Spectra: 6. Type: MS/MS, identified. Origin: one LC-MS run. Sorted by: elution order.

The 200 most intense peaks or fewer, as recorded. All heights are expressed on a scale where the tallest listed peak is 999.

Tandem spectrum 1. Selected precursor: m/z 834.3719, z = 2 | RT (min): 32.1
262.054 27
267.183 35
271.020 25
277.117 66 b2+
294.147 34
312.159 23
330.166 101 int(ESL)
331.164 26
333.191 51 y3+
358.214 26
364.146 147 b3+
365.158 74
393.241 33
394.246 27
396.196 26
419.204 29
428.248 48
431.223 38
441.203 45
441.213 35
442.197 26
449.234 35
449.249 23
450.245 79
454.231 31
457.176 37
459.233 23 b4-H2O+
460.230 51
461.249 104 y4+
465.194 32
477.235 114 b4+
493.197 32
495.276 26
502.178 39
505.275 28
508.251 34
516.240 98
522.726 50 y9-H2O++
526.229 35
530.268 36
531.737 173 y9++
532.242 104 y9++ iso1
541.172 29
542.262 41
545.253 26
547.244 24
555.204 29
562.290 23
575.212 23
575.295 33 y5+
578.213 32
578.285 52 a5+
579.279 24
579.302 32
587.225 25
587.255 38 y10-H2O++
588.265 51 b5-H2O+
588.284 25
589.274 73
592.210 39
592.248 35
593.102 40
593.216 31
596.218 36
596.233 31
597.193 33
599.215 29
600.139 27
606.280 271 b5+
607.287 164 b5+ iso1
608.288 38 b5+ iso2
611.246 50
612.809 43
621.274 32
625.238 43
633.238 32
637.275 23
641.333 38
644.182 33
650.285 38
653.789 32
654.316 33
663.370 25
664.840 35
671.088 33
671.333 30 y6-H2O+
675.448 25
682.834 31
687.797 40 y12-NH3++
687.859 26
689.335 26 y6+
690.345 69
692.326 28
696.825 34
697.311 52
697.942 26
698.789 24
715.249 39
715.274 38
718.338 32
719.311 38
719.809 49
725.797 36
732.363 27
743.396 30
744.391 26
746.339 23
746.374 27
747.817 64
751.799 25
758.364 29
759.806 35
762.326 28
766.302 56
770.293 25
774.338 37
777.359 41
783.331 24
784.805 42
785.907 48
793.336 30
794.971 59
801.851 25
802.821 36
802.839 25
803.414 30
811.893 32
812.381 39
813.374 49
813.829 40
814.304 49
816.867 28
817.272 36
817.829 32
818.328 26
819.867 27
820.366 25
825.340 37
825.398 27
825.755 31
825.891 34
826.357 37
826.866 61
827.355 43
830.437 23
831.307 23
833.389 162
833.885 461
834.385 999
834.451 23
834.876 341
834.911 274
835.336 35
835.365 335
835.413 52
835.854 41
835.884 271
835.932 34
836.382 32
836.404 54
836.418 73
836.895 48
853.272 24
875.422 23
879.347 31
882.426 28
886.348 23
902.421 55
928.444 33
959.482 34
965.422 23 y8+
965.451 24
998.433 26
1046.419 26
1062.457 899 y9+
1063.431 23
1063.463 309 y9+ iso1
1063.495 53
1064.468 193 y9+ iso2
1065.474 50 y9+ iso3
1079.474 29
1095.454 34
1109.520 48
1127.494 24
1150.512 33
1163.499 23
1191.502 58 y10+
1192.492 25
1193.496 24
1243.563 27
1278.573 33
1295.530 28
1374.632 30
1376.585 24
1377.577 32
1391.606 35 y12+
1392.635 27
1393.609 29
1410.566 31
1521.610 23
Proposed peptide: FESLEPEM(+15.99)NNQASR
Est. probability: 0.99
Alternative assignments: none
Modified residues: oxidation on M8
Share of listed intensity explained: 27%
Bonds covered: 9 of 13
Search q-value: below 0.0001
Precursor neutral mass: 1666.729 Da

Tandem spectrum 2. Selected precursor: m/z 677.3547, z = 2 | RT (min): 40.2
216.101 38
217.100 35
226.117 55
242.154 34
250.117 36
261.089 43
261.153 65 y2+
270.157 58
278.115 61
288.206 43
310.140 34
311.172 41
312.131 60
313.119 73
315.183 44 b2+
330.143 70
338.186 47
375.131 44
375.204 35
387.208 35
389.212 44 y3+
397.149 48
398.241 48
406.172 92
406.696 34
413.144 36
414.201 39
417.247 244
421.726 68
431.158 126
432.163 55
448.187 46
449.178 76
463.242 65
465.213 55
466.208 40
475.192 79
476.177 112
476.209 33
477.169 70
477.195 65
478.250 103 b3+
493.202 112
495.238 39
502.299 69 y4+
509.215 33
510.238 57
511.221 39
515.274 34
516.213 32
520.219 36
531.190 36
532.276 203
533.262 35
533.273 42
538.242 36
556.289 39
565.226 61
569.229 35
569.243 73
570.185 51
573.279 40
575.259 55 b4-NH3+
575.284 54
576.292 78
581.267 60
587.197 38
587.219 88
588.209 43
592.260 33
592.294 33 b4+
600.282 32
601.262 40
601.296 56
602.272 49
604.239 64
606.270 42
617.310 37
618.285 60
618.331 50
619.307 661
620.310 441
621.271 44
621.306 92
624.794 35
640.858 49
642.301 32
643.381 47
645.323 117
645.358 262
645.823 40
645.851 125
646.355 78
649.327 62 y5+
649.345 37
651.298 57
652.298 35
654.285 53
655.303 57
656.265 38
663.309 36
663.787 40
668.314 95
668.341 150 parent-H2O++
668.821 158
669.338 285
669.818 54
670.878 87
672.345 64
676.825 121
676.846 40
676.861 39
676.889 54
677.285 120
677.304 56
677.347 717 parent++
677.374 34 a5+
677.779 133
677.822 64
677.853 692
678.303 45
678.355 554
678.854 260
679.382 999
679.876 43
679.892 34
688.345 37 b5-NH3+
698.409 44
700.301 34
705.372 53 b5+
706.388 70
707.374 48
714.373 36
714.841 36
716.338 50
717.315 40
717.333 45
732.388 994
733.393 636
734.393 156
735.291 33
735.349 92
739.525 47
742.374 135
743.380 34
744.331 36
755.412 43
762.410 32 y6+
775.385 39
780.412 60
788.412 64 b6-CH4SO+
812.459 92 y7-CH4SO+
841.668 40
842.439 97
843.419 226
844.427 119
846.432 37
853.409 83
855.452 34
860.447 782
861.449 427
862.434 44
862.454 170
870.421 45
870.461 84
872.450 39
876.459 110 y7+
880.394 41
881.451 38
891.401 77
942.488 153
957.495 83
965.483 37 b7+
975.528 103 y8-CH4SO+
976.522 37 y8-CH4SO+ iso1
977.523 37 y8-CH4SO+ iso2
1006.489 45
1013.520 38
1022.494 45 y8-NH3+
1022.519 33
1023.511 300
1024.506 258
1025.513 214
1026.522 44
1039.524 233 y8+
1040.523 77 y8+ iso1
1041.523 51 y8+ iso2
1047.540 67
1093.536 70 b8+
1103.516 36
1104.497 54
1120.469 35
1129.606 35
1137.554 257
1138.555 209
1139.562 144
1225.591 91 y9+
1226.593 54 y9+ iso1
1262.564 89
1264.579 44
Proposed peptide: KWYNLM(+15.99)IQNK
Est. probability: 0.90
Alternative assignments: none
Modified residues: oxidation on M6
Share of listed intensity explained: 13%
Bonds covered: 8 of 9
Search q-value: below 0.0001
Precursor neutral mass: 1352.695 Da
Probable co-eluting peptide: TNNYQLSDELR, charge 2, m/z 676.83; its peaks: 417.247 y3+, 493.202 b4+, 619.307 y5+, 732.388 y6+, 860.447 y7+, 1023.511 y8+, 1137.554 y9+

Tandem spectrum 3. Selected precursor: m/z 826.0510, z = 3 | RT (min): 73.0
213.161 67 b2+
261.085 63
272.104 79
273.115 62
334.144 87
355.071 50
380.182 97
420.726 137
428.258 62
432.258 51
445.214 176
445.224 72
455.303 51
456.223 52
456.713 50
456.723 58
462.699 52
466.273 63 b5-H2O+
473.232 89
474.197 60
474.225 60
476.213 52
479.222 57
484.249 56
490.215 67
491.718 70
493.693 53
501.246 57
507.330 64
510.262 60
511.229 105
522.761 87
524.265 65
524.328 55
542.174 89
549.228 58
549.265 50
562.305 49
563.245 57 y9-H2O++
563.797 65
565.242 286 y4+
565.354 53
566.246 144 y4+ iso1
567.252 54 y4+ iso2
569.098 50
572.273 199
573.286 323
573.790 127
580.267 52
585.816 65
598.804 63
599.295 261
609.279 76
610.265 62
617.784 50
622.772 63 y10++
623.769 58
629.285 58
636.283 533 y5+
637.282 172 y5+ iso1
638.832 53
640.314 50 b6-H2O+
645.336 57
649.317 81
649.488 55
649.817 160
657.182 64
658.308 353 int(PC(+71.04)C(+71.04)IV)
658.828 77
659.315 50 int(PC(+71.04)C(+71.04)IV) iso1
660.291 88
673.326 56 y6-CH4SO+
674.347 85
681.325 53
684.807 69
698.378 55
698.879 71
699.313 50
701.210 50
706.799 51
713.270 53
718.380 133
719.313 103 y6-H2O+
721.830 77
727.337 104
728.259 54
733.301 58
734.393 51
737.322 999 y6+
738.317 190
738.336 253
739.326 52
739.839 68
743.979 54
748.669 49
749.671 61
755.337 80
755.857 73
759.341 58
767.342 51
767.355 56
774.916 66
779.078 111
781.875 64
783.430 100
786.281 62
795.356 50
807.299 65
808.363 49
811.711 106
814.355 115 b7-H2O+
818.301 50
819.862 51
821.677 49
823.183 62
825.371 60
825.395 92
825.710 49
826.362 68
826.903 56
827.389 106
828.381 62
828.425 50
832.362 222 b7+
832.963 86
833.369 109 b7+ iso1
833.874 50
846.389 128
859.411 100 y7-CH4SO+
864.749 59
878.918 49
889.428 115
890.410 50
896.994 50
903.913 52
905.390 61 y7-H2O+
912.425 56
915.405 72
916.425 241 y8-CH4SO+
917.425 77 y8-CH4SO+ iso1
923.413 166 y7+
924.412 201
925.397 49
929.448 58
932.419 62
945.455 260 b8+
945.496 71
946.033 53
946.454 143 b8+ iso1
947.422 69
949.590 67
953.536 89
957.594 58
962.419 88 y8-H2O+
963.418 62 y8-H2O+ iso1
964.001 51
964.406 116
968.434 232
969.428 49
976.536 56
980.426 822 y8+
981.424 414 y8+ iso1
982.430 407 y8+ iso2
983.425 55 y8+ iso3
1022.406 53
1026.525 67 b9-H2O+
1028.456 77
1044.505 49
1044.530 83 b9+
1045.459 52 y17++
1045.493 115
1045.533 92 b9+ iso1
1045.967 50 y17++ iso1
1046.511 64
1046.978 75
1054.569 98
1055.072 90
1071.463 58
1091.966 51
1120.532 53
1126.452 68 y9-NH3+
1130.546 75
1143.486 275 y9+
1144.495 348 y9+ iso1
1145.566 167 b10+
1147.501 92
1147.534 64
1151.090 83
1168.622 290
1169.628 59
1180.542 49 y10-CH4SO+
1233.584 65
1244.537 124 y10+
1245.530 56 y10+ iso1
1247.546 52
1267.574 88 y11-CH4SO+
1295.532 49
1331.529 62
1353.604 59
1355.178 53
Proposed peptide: LVSSPC(+71.04)C(+71.04)IVTSTYGWTANM(+15.99)ER
Est. probability: 0.99
Alternative assignments: none
Modified residues: propionamide on C6, propionamide on C7 and oxidation on M19
Share of listed intensity explained: 40%
Bonds covered: 13 of 20
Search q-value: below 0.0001
Precursor neutral mass: 2475.131 Da

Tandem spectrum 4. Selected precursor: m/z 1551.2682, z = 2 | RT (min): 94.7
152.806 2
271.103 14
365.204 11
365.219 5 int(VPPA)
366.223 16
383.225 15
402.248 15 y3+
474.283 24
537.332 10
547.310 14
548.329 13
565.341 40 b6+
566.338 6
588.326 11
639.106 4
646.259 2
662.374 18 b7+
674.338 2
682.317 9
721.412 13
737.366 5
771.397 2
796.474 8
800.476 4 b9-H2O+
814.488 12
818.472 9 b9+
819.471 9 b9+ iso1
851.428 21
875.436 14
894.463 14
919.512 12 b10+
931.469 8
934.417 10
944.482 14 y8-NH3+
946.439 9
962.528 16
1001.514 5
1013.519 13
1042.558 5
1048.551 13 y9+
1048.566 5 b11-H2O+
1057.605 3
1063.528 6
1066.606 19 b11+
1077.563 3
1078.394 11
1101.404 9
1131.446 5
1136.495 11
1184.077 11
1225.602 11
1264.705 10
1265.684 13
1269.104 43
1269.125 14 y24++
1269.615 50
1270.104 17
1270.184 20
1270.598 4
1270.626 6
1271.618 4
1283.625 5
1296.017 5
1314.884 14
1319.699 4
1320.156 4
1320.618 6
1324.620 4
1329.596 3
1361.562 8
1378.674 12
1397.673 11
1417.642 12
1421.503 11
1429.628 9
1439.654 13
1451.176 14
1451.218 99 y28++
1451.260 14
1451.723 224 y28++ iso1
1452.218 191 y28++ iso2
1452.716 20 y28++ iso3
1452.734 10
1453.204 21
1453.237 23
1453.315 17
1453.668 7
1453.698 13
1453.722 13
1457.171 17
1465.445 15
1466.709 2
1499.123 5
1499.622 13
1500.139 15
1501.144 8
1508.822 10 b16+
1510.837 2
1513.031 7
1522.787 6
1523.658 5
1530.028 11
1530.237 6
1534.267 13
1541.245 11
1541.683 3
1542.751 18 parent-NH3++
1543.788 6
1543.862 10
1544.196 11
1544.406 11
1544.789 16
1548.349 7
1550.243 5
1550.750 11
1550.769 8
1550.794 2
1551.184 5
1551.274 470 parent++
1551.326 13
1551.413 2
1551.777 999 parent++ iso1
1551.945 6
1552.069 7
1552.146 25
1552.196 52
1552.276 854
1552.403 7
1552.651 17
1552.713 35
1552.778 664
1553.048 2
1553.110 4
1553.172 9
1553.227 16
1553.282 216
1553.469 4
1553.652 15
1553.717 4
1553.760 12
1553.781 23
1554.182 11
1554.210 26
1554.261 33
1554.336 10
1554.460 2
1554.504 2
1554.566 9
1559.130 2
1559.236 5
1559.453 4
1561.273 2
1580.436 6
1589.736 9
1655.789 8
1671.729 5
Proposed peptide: TVPPAVPGVTFLSGGQSEEEASFNLNAINR
Est. probability: 0.90
Alternative assignments: none
Modified residues: none
Share of listed intensity explained: 41%
Bonds covered: 9 of 29
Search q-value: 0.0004
Precursor neutral mass: 3100.522 Da

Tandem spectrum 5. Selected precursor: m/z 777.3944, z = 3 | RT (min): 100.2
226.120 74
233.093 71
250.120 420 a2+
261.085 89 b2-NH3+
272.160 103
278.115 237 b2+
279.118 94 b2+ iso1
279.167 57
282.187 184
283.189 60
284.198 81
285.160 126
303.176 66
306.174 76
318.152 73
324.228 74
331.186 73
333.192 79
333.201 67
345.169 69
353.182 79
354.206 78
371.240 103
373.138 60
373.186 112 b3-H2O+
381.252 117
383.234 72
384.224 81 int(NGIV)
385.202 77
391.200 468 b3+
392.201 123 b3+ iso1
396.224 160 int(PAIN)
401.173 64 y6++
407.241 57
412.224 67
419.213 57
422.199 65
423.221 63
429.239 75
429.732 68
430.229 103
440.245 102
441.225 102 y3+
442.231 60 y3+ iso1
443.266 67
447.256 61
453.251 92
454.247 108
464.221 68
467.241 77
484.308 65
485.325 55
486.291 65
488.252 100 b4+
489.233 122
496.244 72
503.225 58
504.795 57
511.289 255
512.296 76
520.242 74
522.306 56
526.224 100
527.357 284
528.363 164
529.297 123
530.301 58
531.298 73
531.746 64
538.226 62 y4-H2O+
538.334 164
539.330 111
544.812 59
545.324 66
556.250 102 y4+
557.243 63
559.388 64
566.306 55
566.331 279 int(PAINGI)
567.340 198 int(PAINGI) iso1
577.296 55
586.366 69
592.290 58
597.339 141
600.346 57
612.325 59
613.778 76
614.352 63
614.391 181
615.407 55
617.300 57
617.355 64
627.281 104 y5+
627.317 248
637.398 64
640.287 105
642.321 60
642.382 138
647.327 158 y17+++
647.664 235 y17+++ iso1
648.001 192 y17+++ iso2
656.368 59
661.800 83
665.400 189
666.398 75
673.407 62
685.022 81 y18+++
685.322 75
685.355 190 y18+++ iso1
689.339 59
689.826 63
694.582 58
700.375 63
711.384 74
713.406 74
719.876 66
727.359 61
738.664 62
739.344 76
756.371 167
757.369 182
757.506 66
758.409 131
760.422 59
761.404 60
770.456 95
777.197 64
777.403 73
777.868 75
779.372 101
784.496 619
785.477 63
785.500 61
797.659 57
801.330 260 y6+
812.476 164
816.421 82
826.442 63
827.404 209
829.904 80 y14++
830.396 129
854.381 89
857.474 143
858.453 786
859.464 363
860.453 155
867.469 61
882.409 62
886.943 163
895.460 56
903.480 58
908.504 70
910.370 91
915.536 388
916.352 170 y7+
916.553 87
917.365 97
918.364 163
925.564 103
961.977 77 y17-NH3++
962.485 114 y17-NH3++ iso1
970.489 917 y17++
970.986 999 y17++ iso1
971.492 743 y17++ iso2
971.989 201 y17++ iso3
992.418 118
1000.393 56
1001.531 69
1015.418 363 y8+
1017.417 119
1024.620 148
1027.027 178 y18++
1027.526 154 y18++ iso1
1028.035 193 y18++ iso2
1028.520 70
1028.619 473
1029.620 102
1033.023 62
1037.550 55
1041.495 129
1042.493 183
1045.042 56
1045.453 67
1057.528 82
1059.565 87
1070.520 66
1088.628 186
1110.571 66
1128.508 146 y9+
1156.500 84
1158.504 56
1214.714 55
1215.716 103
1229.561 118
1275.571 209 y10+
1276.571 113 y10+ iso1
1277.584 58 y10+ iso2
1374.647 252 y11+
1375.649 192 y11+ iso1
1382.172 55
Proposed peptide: NYLPAINGIVFLVDC(+71.04)ADHER
Est. probability: 0.99
Alternative assignments: none
Modified residues: propionamide on C15
Share of listed intensity explained: 36%
Bonds covered: 13 of 19
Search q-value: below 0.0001
Precursor neutral mass: 2329.161 Da

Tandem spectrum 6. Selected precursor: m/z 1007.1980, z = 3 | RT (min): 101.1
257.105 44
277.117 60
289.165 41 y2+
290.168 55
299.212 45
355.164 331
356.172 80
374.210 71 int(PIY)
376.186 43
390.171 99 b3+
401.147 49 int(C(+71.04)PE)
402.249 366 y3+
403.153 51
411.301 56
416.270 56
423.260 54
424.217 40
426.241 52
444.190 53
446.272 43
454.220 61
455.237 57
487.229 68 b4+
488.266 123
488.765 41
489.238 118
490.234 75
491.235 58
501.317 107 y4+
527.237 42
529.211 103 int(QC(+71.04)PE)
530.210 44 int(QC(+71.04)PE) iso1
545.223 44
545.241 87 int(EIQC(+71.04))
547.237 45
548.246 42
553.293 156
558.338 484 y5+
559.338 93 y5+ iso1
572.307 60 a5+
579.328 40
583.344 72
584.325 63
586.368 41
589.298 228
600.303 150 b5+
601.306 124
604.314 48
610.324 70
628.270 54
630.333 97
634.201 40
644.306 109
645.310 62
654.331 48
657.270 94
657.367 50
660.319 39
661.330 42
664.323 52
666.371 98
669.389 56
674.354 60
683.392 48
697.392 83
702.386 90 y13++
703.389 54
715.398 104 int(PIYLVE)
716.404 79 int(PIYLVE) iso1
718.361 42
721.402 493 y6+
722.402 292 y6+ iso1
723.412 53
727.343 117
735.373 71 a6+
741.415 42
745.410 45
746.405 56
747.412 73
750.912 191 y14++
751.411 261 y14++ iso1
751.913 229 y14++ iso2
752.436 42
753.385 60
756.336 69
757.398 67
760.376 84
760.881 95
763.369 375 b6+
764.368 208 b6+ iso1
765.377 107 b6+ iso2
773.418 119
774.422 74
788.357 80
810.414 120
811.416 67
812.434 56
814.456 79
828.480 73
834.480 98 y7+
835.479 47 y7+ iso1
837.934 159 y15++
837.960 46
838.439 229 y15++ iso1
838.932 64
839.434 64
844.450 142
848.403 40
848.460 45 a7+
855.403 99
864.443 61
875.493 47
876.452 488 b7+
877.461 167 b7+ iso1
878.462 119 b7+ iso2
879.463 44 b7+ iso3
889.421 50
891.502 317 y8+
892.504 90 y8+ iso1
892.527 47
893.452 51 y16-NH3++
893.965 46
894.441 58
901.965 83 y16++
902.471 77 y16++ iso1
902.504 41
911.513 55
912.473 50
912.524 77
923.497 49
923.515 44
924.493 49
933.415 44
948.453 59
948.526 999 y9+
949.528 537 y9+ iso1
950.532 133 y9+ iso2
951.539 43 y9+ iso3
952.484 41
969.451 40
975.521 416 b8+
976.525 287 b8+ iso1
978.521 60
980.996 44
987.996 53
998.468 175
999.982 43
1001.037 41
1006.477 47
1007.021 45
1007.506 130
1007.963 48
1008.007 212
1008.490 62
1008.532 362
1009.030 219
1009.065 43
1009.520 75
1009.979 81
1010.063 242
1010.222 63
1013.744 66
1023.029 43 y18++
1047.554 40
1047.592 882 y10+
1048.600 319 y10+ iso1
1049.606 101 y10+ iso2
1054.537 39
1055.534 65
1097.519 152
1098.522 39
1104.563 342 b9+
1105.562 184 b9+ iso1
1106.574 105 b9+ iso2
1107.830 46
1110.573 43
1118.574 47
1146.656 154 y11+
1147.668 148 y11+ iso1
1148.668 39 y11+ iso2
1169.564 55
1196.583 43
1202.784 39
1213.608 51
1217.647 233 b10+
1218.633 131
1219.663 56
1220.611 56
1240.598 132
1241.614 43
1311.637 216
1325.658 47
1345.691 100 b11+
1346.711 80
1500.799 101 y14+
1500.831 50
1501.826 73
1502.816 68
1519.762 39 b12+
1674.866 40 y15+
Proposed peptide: LM(+15.99)EPIYLVEIQC(+71.04)PEQVVGGIYGVLNR
Est. probability: 0.99
Alternative assignments: none
Modified residues: oxidation on M2 and propionamide on C12
Share of listed intensity explained: 53%
Bonds covered: 21 of 25
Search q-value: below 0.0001
Precursor neutral mass: 3018.572 Da
Probable co-eluting peptide: FEGGVVIAADMLGSYGSLAR, charge 2, m/z 1007.02; its peaks: 277.117 b2+, 446.272 y4+, 589.298 b6+, 753.385 y7+, 773.418 b8+, 810.414 y8+, 844.450 b9+, 923.497 y9+, 1054.537 y10+, 1169.564 y11+, 1240.598 y12+, 1311.637 y13+

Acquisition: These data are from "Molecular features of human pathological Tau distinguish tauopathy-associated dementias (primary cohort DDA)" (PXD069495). The sample originates from Homo sapiens. Pathological Tau was isolated from post-mortem brains of people with different tauopathies (Alzheimer disease, familial AD, chronic traumatic encephalopathy, corticobasal degeneration, Pick's disease, progressive supranuclear palsy, dementia with Lewy bodies) and healthy controls to map disease-specific post-translational modifications. This subset holds data-dependent acquisition runs of sarkosyl-insoluble Tau fractions from Alzheimer disease and chronic traumatic encephalopathy cases. Sample details: material: cerebral cortex; clinical group: chronic traumatic encephalopathy; extract: sarkosyl-insoluble fraction. Proteolysis was carried out with trypsin. Spectrometer: timsTOF Pro.